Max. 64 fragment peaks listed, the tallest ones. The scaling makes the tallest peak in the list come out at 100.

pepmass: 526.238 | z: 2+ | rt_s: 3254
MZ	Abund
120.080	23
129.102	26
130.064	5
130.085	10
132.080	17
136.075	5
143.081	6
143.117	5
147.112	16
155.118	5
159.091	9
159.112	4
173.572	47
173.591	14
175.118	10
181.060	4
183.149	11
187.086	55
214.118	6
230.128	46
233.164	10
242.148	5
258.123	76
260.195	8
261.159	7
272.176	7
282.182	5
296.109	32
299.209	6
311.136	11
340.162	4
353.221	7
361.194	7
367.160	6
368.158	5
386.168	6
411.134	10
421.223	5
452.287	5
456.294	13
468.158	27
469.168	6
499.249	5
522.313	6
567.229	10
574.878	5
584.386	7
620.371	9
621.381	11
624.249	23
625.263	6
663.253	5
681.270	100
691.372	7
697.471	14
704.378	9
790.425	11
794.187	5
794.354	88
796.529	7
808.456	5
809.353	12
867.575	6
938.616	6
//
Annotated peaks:
m/z 129.102: y1-H2O
m/z 130.085: y1-NH3
m/z 147.112: y1
m/z 159.091: Imm-W
m/z 214.118: int. GGV
m/z 230.128: a2
m/z 258.123: b2
m/z 296.109: y2
m/z 411.134: y3
m/z 468.158: y4
m/z 567.229: y5
m/z 624.249: y6
m/z 663.253: y7-H2O
m/z 681.270: y7
m/z 794.354: y8
Sequence: AWIGGVGDC(mmts)K
Match confidence: almost certain, 99%
Alternative assignments: none found
Chemical formula: C45H70N12O13S2
Theoretical neutral mass: 1050.4627 Da
Intensity explained: 51%
Backbone bonds with an ion: 8 of 9
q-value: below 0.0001
Neutral mass: 1050.461 Da
Order taken from the database: A1-W2

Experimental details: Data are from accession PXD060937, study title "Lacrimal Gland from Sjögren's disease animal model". In terms of species, the sample is from Mus musculus. Experimental condition: material: lacrimal gland; strain: BALB/c; health: healthy control; time: 38 weeks of age; extract: urea lysate, S-Trap tryptic digest. The protein sample was treated with trypsin for digestion. Instrument: Orbitrap Fusion ETD; fragmentation: HCD.